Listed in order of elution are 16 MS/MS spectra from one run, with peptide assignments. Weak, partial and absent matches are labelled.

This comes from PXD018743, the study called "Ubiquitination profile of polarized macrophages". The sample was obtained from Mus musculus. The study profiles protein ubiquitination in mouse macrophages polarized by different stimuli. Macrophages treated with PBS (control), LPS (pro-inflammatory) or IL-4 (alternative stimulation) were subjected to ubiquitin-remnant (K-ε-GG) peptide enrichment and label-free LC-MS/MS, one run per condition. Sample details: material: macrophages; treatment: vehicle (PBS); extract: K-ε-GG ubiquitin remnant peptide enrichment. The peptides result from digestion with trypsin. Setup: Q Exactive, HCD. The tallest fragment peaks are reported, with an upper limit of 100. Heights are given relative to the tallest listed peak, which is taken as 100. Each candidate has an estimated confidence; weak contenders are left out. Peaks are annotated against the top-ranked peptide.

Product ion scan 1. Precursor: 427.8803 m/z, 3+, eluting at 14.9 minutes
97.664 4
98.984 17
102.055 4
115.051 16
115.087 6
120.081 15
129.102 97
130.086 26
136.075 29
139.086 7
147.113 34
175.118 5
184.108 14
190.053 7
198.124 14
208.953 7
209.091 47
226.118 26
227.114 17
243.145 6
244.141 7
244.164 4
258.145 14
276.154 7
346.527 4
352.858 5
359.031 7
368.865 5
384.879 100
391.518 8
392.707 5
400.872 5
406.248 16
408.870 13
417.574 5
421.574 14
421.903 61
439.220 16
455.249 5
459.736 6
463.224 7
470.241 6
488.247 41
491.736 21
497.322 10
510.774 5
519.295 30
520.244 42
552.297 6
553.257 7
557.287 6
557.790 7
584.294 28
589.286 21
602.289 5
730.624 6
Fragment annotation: 147.113 y1 +K; 276.154 y2 +E; 439.220 y3 +Y; 553.257 y4 +N; 520.244 y7²⁺ +PK[GG]M[Oxidation]; 584.294 y8²⁺ +K; 243.145 b2 +NK; 129.102 y1-H2O; 130.086 y1-NH3; 258.145 y2-H2O; 488.247 y7-CH4SO²⁺; 552.297 y8-CH4SO²⁺; 226.118 b2-NH3; 102.055 imm(E); 136.075 imm(Y)
Proposed peptides:
1) NKPK[GG]M[Oxidation]NYEK - 98%
Explained intensity: 40%
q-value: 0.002

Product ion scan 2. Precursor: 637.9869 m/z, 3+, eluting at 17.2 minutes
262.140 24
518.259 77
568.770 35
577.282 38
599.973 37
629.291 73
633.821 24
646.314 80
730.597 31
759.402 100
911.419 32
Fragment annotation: 262.140 y2 +DK; 518.259 y5 +GAQ; 646.314 y6 +Q; 759.402 y7 +I; 911.419 b8; 577.282 b9²⁺ +K[GG]; 633.821 b10²⁺ +I; 629.291 y6-NH3; 568.770 b9-NH3²⁺
Proposed peptides:
1) KNMHSANQK[GG]IQGAQDK - 90%
Explained intensity: 88%
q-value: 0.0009

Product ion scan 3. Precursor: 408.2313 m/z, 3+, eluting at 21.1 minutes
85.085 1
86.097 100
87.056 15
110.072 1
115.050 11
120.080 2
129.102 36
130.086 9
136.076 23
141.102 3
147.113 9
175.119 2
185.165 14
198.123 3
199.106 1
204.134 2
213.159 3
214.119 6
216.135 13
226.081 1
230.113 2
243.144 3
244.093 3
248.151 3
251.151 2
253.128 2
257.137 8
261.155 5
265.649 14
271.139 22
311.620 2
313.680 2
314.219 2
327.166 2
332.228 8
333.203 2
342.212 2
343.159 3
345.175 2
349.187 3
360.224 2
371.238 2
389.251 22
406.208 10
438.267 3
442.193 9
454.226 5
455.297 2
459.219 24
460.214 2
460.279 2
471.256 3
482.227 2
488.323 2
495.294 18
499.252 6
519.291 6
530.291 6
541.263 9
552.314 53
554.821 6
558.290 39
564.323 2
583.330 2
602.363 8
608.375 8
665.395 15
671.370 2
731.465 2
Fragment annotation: 147.113 y1 +K; 389.251 y2 +K[GG]; 552.314 y3 +Y; 665.395 y4 +L; 333.203 y4²⁺; 216.135 b2 +SK; 345.175 b3 +E; 459.219 b4 +N; 230.113 b4²⁺; 558.290 b5 +V; 671.370 b6 +L; 129.102 y1-H2O; 130.086 y1-NH3; 371.238 y2-H2O; 198.123 b2-H2O; 199.106 b2-NH3; 327.166 b3-H2O; 442.193 b4-NH3; 541.263 b5-NH3; 530.291 a5; 185.165 int VL-CO; 213.159 int VL; 214.119 int NV; 226.081 int EN-H2O; 244.093 int EN; 343.159 int ENV; 406.208 int YK[GG]; 471.256 int KENV; 519.291 int LYK[GG]; 86.097 imm(L/I); 87.056 imm(N); 136.076 imm(Y)
Proposed peptides:
1) SKENVLYK[GG]K - 99%
Explained intensity: 72%
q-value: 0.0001

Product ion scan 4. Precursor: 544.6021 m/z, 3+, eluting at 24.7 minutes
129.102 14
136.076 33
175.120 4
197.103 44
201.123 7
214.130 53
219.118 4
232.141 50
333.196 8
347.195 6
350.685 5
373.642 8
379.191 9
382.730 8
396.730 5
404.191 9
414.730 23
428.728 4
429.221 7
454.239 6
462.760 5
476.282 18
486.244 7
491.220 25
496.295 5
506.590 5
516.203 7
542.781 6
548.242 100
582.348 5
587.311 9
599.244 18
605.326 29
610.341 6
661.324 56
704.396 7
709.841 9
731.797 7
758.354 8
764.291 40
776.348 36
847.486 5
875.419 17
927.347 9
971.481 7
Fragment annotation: 175.120 y1 +R; 232.141 y2 +G; 404.191 y4 +GD; 491.220 y5 +S; 548.242 y6 +G; 661.324 y7 +L; 776.348 y8 +D; 875.419 y9 +V; 709.841 y13²⁺; 214.130 b2 +GR; 610.341 b5 +PGK[GG]; 379.191 b6²⁺ +M[Oxidation]; 428.728 b7²⁺ +V; 971.481 b8 +D; 486.244 b8²⁺; 542.781 b9²⁺ +L; 758.354 y8-H2O; 197.103 b2-NH3; 582.348 a5
Proposed peptides:
1) GRPGK[GG]M[Oxidation]VDLGSGDGR - 99%
Explained intensity: 60%
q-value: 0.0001

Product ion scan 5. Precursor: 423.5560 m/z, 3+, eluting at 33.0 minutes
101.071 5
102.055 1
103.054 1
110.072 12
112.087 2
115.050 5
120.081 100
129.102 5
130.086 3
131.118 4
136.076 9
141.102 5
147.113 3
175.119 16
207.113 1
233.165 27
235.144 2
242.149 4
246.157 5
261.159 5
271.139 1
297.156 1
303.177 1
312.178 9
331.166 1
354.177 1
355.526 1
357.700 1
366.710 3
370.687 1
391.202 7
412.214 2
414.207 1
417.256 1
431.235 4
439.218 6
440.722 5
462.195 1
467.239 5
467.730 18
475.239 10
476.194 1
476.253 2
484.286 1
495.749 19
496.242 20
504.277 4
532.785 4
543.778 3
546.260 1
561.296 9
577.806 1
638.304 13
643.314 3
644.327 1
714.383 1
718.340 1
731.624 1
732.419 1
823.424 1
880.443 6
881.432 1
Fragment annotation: 175.119 y1 +R; 312.178 y2 +H; 475.239 y3 +Y; 638.304 y4 +Y; 880.443 y5 +K[GG]; 440.722 y5²⁺; 561.296 y7²⁺ +LQ; 261.159 b2 +FL; 496.242 y6-NH3²⁺; 233.165 a2; 242.149 int LQ; 484.286 int LQK[GG]; 101.071 imm(Q); 110.072 imm(H); 112.087 imm(R-NH3); 120.081 imm(F); 136.076 imm(Y)
Proposed peptides:
1) FLQK[GG]YYHR - 99%
Explained intensity: 64%
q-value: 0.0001

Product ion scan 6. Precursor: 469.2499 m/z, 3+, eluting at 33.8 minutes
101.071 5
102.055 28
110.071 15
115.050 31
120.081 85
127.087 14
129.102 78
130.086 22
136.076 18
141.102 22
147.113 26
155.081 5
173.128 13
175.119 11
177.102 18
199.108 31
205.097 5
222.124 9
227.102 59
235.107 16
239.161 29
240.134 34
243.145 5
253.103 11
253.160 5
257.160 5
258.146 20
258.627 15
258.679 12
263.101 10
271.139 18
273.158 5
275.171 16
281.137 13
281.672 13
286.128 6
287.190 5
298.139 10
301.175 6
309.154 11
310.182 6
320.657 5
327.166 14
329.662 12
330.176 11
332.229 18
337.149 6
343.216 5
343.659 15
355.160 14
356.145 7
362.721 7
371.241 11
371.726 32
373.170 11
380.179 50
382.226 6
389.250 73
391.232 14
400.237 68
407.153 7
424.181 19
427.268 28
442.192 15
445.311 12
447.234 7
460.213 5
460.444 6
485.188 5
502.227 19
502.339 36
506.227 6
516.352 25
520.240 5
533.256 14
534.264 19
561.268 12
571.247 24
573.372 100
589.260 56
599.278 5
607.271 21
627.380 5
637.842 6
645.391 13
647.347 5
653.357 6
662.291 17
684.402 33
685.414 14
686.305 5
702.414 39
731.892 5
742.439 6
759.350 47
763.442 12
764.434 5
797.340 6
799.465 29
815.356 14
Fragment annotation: 147.113 y1 +K; 389.250 y2 +K[GG]; 502.339 y3 +L; 573.372 y4 +A; 287.190 y4²⁺; 702.414 y5 +E; 799.465 y6 +P; 400.237 y6²⁺; 258.146 b2 +EK; 373.170 b3 +D; 520.240 b4 +F; 607.271 b5 +S; 129.102 y1-H2O; 130.086 y1-NH3; 371.241 y2-H2O; 684.402 y5-H2O; 391.232 y6-H2O²⁺; 240.134 b2-H2O; 355.160 b3-H2O; 356.145 b3-NH3; 502.227 b4-H2O; 589.260 b5-H2O; 686.305 b6-H2O; 343.659 b6-H2O²⁺; 815.356 b7-H2O; 102.055 a1; 199.108 int PE-CO; 227.102 int PE; 235.107 int FS; 263.101 int DF; 298.139 int PEA; 427.268 int ALK[GG]; 653.357 int PEALK[GG]; 120.081 imm(F)
Proposed peptides:
1) EKDFSPEALK[GG]K - 99%
Explained intensity: 55%
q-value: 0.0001

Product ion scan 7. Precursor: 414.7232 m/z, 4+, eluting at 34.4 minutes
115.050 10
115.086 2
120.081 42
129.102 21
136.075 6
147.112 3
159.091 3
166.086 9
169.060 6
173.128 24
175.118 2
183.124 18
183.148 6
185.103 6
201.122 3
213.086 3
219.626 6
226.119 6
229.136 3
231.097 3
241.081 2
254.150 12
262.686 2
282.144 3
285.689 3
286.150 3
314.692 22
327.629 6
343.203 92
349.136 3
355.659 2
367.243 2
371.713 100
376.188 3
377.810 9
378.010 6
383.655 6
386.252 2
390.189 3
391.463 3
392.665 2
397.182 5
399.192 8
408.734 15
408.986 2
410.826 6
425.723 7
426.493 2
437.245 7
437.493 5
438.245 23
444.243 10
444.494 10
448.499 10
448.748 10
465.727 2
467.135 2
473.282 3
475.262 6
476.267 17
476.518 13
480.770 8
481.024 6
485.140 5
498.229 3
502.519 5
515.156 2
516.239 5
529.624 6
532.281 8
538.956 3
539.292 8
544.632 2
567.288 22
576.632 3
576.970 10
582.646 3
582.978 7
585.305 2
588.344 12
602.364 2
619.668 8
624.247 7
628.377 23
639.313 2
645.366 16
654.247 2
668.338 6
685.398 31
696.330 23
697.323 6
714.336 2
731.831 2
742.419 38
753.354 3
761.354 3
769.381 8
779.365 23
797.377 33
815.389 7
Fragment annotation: 376.188 y2 +K[GG]D; 532.281 y3 +R; 645.366 y4 +L; 742.419 y5 +P; 371.713 y5²⁺; 585.305 b5; 714.336 b6 +E; 815.389 b7 +T; 169.060 b2-H2O; 282.144 b3-H2O; 438.245 b4-H2O; 219.626 b4-H2O²⁺; 567.288 b5-H2O; 696.330 b6-H2O; 697.323 b6-NH3; 797.377 b7-H2O; 399.192 b7-H2O²⁺; 367.243 int PLR; 516.239 int REET
Proposed peptides:
1) EGIREETVPLRK[GG]D - 99%
Explained intensity: 31%
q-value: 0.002

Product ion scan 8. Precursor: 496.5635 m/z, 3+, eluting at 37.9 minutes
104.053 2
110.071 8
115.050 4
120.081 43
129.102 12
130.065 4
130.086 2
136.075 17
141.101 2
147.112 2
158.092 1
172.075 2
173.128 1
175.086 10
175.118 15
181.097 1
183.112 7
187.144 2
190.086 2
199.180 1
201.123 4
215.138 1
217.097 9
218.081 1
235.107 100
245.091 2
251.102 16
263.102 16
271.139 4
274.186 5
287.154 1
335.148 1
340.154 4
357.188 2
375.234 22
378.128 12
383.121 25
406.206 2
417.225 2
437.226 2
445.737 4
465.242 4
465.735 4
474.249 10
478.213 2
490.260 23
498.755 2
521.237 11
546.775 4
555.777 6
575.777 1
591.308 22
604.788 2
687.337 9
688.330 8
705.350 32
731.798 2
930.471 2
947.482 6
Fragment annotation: 175.118 y1 +R; 274.186 y2 +V; 375.234 y3 +T; 490.260 y4 +D; 591.308 y5 +T; 705.350 y6 +N; 947.482 y7 +K[GG]; 474.249 y7²⁺; 555.777 y8²⁺ +Y; 263.102 b2 +DF; 378.128 b3 +D; 158.092 y1-NH3; 287.154 y5-H2O²⁺; 687.337 y6-H2O; 688.330 y6-NH3; 465.242 y7-H2O²⁺; 465.735 y7-NH3²⁺; 546.775 y8-H2O²⁺; 245.091 b2-H2O; 235.107 a2; 173.128 int TV-CO; 183.112 int TV-H2O; 201.123 int TV; 357.188 int K[GG]N; 406.206 int YK[GG]; 521.237 int DYK[GG]; 120.081 imm(F); 136.075 imm(Y)
Proposed peptides:
1) DFDYK[GG]NTDTVR - 99%
Explained intensity: 74%
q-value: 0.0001

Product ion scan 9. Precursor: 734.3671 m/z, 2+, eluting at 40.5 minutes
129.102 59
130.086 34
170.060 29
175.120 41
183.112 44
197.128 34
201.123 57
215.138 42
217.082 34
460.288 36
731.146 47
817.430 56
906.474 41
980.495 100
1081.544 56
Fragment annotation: 460.288 y3 +K[GG]AK; 817.430 y6 +EDL; 980.495 y7 +Y; 1081.544 y8 +T; 201.123 b2 +LS; 129.102 y1-H2O; 130.086 y1-NH3; 183.112 b2-H2O; 217.082 int DT
Proposed peptides:
1) LSADTYEDLK[GG]AK - 85%
2) anything else - 15%
Explained intensity: 67%
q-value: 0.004

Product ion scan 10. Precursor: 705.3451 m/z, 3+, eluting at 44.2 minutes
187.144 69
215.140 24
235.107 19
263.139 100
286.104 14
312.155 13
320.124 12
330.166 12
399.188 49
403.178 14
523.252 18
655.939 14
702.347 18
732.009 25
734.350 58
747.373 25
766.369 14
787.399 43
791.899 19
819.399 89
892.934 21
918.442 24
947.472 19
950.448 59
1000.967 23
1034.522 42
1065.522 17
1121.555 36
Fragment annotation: 523.252 y5; 766.369 y7 +KD; 1065.522 y10 +EGI; 734.350 y12²⁺ +C[Carbamidomethyl]K[GG]; 819.399 y14²⁺ +GL; 892.934 y15²⁺ +F; 950.448 y16²⁺ +D; 1000.967 y17²⁺ +T; 215.140 b2 +IT; 330.166 b3 +D; 702.347 y12-CH4SO²⁺; 787.399 y14-CH4SO²⁺; 312.155 b3-H2O; 187.144 a2; 320.124 int DFG
Proposed peptides:
1) ITDFGLC[Carbamidomethyl]K[GG]EGIKDGATM[Oxidation]K - 90%
Explained intensity: 55%
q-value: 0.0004

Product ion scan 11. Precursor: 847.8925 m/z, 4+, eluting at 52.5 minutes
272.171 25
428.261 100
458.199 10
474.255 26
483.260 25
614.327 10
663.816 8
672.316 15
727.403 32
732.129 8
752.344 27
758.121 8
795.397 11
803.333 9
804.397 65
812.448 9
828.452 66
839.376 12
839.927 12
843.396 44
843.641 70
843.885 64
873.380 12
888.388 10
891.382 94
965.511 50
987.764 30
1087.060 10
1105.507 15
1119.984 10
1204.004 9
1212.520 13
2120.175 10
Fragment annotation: 428.261 y4; 614.327 y6 +AD; 727.403 y7 +L; 828.452 y8 +T; 965.511 y9 +H; 483.260 y9²⁺; 804.397 y15²⁺; 458.199 b4; 1105.507 b8; 672.316 b10²⁺ +TH; 752.344 b11²⁺ +C[Carbamidomethyl]; 891.382 b13²⁺ +YD; 1212.520 b19²⁺; 987.764 b24³⁺; 474.255 y9-H2O²⁺; 795.397 y15-H2O²⁺; 663.816 b10-NH3²⁺; 1204.004 b19-NH3²⁺; 843.396 parent-H2O⁴⁺; 843.641 parent-NH3⁴⁺; 843.885 parent-NH3⁴⁺ isotope
Proposed peptides:
1) RGEDYLK[GG]ETHC[Carbamidomethyl]YDPGSNTWHTLADGPVR - 90%
Explained intensity: 85%
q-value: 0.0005

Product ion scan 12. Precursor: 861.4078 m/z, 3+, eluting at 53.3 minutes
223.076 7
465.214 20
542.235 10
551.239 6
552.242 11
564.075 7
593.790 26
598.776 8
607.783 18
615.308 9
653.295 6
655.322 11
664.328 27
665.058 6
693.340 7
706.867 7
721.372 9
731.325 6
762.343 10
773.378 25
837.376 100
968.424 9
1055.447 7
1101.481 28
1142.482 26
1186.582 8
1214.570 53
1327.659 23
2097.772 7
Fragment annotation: 223.076 y2 +M[Oxidation]G; 465.214 y3 +K[GG]; 552.242 y4 +S; 653.295 y5 +T; 837.376 y7 +PS; 968.424 y8 +M; 1055.447 y9 +S; 1142.482 y10 +S; 1101.481 b11; 551.239 b11²⁺; 1214.570 b12 +I; 607.783 b12²⁺; 1327.659 b13 +L; 664.328 b13²⁺; 773.378 y7-CH4SO; 542.235 b11-H2O²⁺; 598.776 b12-H2O²⁺; 655.322 b13-H2O²⁺; 615.308 int PSTSK[GG]; 762.343 int PSTSK[GG]M[Oxidation]
Proposed peptides:
1) TDLSSHSQTSGILLSSMPSTSK[GG]M[Oxidation]G - 90%
Explained intensity: 83%
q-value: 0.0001

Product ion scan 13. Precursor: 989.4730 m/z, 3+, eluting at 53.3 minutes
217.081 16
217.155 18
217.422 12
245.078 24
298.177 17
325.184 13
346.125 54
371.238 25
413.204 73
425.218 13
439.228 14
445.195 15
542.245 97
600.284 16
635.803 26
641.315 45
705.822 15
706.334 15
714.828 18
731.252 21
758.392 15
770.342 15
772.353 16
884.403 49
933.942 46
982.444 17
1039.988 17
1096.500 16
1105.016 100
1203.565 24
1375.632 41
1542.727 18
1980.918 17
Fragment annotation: 217.155 y2 +VV; 758.392 y7; 371.238 b2 +K[GG]K; 600.284 b10²⁺; 635.803 b11²⁺ +A; 714.828 b13²⁺ +SA; 1542.727 b15 +GG; 884.403 b17²⁺ +PQ; 933.942 b18²⁺ +V; 1980.918 b19 +N; 1105.016 b21²⁺ +PM; 1375.632 b26²⁺; 982.444 b8-NH3; 705.822 b13-H2O²⁺; 706.334 b13-NH3²⁺; 1096.500 b21-NH3²⁺; 217.081 int SE; 245.078 int DE; 298.177 int PVT; 346.125 int TDE; 413.204 int PVTD; 439.228 int PQVN; 445.195 int VTDE; 542.245 int PVTDE; 641.315 int PVTDEV
Proposed peptides:
1) K[GG]KPSEGEEEAASAGGPQVNPMPVTDEVV - 65%
2) KK[GG]PSEGEEEAASAGGPQVNPMPVTDEVV - 25%
Same sequence; the site is what is uncertain.

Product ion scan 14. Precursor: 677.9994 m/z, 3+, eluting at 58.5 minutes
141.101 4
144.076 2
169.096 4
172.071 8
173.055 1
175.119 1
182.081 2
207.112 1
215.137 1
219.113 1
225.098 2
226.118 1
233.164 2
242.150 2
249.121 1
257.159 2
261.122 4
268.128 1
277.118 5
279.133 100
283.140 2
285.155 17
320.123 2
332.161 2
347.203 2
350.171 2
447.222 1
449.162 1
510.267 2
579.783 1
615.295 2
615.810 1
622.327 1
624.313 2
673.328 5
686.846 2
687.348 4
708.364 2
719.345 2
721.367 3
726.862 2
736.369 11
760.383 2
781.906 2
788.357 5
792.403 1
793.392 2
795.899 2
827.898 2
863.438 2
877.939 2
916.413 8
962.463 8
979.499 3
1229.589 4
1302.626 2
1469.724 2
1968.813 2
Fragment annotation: 175.119 y1 +R; 347.203 y3 +TA; 510.267 y4 +Y; 673.328 y5 +Y; 788.357 y6 +D; 916.413 y7 +Q; 579.783 y8²⁺ +K[GG]; 1229.589 y9 +A; 615.295 y9²⁺; 792.403 y12²⁺ +LQI; 173.055 b2 +GD; 320.123 b3 +F; 449.162 b4 +E; 726.862 y11-H2O²⁺
Proposed peptides:
1) GDFELQIAK[GG]QDYYTAR - 90%
Explained intensity: 15%
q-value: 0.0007

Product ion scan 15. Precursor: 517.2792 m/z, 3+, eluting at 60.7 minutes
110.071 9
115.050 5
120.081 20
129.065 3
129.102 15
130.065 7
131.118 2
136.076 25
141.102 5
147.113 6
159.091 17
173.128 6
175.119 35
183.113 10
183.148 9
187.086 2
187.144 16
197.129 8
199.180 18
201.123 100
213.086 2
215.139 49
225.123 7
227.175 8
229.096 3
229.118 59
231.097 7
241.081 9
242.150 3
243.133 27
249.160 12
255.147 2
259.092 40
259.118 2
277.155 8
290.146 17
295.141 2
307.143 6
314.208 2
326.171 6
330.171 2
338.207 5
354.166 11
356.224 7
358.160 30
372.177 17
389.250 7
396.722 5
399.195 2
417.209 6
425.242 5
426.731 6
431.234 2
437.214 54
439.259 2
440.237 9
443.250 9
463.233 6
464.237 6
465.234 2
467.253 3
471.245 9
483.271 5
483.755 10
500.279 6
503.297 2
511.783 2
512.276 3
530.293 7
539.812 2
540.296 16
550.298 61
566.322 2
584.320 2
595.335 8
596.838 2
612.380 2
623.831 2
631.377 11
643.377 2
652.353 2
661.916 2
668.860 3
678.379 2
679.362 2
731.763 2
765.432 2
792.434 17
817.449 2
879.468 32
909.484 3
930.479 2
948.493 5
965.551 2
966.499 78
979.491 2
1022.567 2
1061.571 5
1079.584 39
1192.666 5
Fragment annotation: 175.119 y1 +R; 290.146 y2 +D; 437.214 y3 +F; 550.298 y4 +L; 792.434 y5 +K[GG]; 396.722 y5²⁺; 879.468 y6 +S; 440.237 y6²⁺; 966.499 y7 +S; 483.755 y7²⁺; 1079.584 y8 +L; 540.296 y8²⁺; 1192.666 y9 +I; 596.838 y9²⁺; 229.118 b2 +VE; 358.160 b3 +E; 471.245 b4 +I; 431.234 y6-H2O²⁺; 948.493 y7-H2O; 1061.571 y8-H2O; 652.353 y10-H2O²⁺; 566.322 b5-H2O; 201.123 a2; 443.250 a4; 199.180 int IL-CO; 215.139 int EI-CO; 225.123 int EI-H2O; 227.175 int IL; 231.097 int EE-CO; 241.081 int EE-H2O; 243.133 int EI; 259.092 int EE; 314.208 int ILS; 354.166 int EEI-H2O; 372.177 int EEI; 399.195 int SSK[GG]-H2O; 417.209 int SSK[GG]; 503.297 int K[GG]LF; 530.293 int LSSK[GG]; 120.081 imm(F)
Proposed peptides:
1) VEEILSSK[GG]LFDR - 99%
Explained intensity: 73%
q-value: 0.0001

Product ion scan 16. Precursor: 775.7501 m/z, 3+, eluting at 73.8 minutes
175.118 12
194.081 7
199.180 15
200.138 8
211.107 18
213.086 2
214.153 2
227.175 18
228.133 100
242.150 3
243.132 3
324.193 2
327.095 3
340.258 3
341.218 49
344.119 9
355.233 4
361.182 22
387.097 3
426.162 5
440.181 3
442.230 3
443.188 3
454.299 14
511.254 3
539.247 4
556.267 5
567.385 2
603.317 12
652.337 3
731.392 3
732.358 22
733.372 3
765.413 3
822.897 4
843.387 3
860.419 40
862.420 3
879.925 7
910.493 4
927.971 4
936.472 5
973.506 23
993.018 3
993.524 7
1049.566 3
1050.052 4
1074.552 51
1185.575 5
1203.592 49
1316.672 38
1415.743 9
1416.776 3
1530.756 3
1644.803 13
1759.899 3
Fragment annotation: 175.118 y1 +R; 361.182 y3 +GE; 603.317 y4 +K[GG]; 732.358 y5 +E; 860.419 y6 +Q; 973.506 y7 +L; 1074.552 y8 +T; 1203.592 y9 +E; 1316.672 y10 +L; 1415.743 y11 +V; 1530.756 y12 +D; 1644.803 y14 +GG; 822.897 y14²⁺; 879.925 y15²⁺ +N; 936.472 y16²⁺ +L; 993.018 y17²⁺ +L; 1049.566 y18²⁺ +L; 228.133 b2 +VQ; 341.218 b3 +L; 454.299 b4 +L; 567.385 b5 +L; 910.493 b9; 843.387 y6-NH3; 1185.575 y9-H2O; 927.971 y16-NH3²⁺; 211.107 b2-NH3; 324.193 b3-NH3; 200.138 a2; 199.180 int LL-CO; 214.153 int QL-CO; 227.175 int LL; 242.150 int QL; 243.132 int LE; 340.258 int LLL; 344.119 int NGGD; 355.233 int QLL
Proposed peptides:
1) VQLLLNGGDVLETLQEK[GG]GER - 99%
Explained intensity: 89%
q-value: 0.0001